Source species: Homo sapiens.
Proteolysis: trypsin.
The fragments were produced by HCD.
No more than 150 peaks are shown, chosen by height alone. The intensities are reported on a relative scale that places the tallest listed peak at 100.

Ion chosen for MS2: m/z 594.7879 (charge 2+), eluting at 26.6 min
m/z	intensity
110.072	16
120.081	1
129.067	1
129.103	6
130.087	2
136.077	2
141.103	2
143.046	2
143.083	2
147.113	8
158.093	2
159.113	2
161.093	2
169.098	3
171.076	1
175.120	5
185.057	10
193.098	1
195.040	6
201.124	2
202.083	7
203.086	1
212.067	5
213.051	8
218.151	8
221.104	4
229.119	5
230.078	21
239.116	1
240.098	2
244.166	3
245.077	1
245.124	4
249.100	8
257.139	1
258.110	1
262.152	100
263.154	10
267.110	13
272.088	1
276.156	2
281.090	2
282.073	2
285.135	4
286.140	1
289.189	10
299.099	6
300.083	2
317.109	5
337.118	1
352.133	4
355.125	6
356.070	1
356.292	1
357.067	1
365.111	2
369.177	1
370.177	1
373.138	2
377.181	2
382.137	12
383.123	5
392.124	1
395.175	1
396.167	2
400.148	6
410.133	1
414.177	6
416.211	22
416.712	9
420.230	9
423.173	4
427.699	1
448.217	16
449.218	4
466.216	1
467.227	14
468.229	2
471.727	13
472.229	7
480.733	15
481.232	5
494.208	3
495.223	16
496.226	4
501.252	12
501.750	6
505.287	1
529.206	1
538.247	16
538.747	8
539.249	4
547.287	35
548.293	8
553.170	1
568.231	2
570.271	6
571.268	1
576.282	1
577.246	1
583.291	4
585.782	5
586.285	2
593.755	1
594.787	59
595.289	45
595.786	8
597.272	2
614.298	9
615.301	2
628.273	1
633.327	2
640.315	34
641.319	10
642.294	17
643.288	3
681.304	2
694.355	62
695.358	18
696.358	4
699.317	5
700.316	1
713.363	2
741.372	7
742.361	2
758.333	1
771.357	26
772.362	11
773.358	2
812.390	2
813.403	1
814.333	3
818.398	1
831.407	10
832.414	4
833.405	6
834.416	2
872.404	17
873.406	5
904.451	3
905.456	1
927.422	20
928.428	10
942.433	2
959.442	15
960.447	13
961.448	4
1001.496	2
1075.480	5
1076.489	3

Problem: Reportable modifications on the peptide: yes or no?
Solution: No, there is none to report.

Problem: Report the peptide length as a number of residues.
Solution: A total of 10 residues.

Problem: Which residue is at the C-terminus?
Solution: R = arginine.

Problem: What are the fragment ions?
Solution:
mz,ion
175.120,y1
262.152,y2
377.181,y3
448.217,y4
547.287,y5
694.355,y6
831.407,y7
416.211,y7++
480.733,y8++
1075.480,y9
538.247,y9++
229.119,b2
495.223,b4
642.294,b5
812.390,b7
927.422,b8
158.093,y1-NH3
245.124,y2-NH3
471.727,y8-H2O++
201.124,a2
467.227,a4
614.298,a5
585.782,parent-H2O++
594.787,parent++
239.116,int(EH-CO)
245.077,int(DE)
249.100,int(EH-H2O)
257.139,int(HF-CO)
267.110,int(EH)
285.135,int(HF)
286.140,int(VAD)
382.137,int(DEH)
396.167,int(EHF-H2O)
414.177,int(EHF)
529.206,int(DEHF)
110.072,Imm-H
120.081,Imm-F
263.154,y2 M+1
416.712,y7++ M+1
449.218,y4 M+1
468.229,a4 M+1
472.229,y8-H2O++ M+1
481.232,y8++ M+1
496.226,b4 M+1
538.747,y9++ M+1
539.249,y9++ M+2
548.293,y5 M+1
586.285,parent-H2O++ M+1
595.289,parent++ M+1
595.786,parent++ M+2
615.301,a5 M+1
695.358,y6 M+1
696.358,y6 M+2
832.414,y7 M+1
928.428,b8 M+1
1076.489,y9 M+1

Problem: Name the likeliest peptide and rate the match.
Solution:
1. IDEHFVADSR [confident, 99%]

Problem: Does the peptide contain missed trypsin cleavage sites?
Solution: There are none.

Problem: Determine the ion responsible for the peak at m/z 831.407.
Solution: Ion: y7. m/z: 831.407. Corresponds to the last 7 residues (HFVADSR), charge 1+.